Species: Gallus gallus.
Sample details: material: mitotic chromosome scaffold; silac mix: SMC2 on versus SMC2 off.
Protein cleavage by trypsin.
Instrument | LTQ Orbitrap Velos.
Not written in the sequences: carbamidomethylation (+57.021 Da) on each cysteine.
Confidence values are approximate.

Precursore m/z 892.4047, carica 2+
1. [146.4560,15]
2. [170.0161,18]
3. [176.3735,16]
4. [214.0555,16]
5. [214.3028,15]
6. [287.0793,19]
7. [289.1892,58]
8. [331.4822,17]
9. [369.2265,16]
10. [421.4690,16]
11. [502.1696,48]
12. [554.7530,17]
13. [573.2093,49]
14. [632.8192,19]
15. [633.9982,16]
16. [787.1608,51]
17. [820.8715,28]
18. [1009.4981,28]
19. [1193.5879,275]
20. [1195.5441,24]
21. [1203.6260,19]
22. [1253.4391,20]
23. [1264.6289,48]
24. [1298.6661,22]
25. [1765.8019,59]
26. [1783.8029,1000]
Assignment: GSCGSAAPSPAHTAAGDAAK
Reliability: 60%
Ion assignments: 287.0793 [b3-H2O], 289.1892 [y3], 502.1696 [b6-H2O], 573.2093 [b7-H2O], 632.8192 [y14²⁺], 1009.4981 [y11], 1193.5879 [y13], 1264.6289 [y14], 1783.8029 [precursor]